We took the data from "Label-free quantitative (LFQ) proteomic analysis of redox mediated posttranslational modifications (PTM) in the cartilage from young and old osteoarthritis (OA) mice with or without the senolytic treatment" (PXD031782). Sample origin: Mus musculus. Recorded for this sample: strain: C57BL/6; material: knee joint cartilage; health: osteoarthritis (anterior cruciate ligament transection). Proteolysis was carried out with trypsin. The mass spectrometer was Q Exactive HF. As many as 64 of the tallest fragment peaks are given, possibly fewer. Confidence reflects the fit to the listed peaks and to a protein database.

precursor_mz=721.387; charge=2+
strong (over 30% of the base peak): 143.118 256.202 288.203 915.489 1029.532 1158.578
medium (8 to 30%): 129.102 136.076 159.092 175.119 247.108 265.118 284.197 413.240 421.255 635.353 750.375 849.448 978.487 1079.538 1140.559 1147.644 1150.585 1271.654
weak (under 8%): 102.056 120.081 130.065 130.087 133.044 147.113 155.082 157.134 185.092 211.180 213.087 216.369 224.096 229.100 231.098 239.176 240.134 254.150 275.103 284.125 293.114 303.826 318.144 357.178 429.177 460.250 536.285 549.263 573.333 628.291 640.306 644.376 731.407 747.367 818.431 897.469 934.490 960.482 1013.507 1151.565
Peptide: [Carbamidomethyl]-LLENPSSALGDIR (likely, 75%) / none of these (unlikely, 25%)
Explained peaks: E immonium = 102.056, a1 = 143.118, y1 = 175.119, int PS = 185.092, a2 = 256.202, b2 = 284.197, y2 = 288.203, int LEN = 357.178, b3 = 413.240, y4 = 460.250, y5 = 573.333, y6 = 644.376, y7 = 731.407, y8 = 818.431, y9-H2O = 897.469, y9 = 915.489, y10 = 1029.532, y11-H2O = 1140.559, y11 = 1158.578, y12 = 1271.654